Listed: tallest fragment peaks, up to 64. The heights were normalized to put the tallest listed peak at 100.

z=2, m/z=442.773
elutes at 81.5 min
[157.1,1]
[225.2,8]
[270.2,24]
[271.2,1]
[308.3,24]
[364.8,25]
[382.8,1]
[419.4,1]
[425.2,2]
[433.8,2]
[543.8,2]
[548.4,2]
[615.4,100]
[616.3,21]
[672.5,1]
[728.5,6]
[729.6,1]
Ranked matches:
1. GVIPVMLR 0.90
Chemical formula: C40H73N11O9S
Calculated mass: 883.5313 Da
Share of listed intensity explained: 92%
Bond coverage: 2 of 7
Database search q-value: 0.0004
Assignments: b3+ at 270.2; y5++ at 308.3; y6++ at 364.8; parent-H2O++ at 433.8; y5+ at 615.4; y5+ 13C at 616.3; y6+ at 728.5; y6+ 13C at 729.6

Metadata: Material from Magallana gigas was analysed. Enzyme used for proteolysis: trypsin. Method used for fragmentation: CID. Expect fragment mass errors of up to 0.5 m/z.